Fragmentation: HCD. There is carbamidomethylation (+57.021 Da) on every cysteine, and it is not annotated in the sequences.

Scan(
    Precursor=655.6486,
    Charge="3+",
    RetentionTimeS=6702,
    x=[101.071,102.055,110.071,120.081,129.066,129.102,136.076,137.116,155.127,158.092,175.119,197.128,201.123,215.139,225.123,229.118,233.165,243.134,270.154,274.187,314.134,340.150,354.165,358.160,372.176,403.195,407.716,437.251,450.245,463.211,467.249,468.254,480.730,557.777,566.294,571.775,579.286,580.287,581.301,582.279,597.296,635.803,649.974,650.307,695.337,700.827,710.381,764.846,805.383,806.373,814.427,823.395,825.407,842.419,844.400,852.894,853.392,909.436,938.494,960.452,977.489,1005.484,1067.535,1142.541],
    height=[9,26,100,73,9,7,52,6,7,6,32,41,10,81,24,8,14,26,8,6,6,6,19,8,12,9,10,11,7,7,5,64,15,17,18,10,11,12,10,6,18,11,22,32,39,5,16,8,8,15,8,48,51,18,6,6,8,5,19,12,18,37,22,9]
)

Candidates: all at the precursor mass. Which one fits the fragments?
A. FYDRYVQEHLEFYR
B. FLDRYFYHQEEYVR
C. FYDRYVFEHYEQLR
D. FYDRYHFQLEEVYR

FLDRYFYHQEEYVR (B).

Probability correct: 99%
Peak identities:
101.071  imm. Q
102.055  imm. E
110.071  imm. H
120.081  imm. F
136.076  imm. Y
158.092  y1-NH3
175.119  y1
201.123  internal LD-CO
229.118  internal LD
233.165  a2
274.187  y2
403.195  y6-H2O^2
437.251  y3
480.730  y7^2
566.294  y4
571.775  b8^2
635.803  b9^2
649.974  precursor-NH3^3
650.307  precursor-NH3^3+i
764.846  b11^2
805.383  y6-H2O
806.373  y6-NH3
814.427  a6
823.395  y6
842.419  b6
852.894  y12^2
853.392  y12^2+i
909.436  y13^2
960.452  y7
977.489  a7
1005.484  b7
1142.541  b8